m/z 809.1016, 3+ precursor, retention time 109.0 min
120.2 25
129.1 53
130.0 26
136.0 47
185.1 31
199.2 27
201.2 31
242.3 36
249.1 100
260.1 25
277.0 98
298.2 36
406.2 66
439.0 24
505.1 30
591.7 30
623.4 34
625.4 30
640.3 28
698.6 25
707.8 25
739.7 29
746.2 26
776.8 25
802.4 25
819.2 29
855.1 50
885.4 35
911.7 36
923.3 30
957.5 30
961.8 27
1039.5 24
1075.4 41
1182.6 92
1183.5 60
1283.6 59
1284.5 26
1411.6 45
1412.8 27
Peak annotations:
- y_2, 260.1
- y_5, 623.4
- y_7, 885.4
- y_10, 1182.6
- y_10 2+, 591.7
- y_11, 1283.6
- y_12, 1411.6
- y_14 2+, 819.2
- y_15 2+, 855.1
- y_16 2+, 911.7
- y_19 2+, 1075.4
- b_2, 277.0
- b_3, 406.2
- b_4, 505.1
- y_1-H2O, 129.1
- y_2-H2O, 242.3
- a_2, 249.1
- imm. F, 120.2
- imm. Y, 136.0
- y_10 isotope, 1183.5
- y_11 isotope, 1284.5
Candidates, best first: {"FEEVVLALLKTPAEFDAYELK": "99%"}
Mods: none; Formula: C115H177N23O34; Calculated monoisotopic mass: 2424.2828 Da; Mass error: +0.1 ppm; Intensity explained: 66%; Backbone bonds with an ion: 12 of 20; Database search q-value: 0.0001; Stretches of unproven order: F1-E2, P12-E14, F15-D16, A17-E19, L20-K21

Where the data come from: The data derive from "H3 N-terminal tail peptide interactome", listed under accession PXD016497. Species of origin: Xenopus laevis. Sample details: material: egg extract; extract: biotinylated H3.3 N-terminal tail peptide pull-down, streptavidin beads. The protein sample was treated with trypsin for digestion. Spectra were recorded on Orbitrap Fusion using HCD fragmentation. MS2 resolution: low (0.5 m/z tolerance).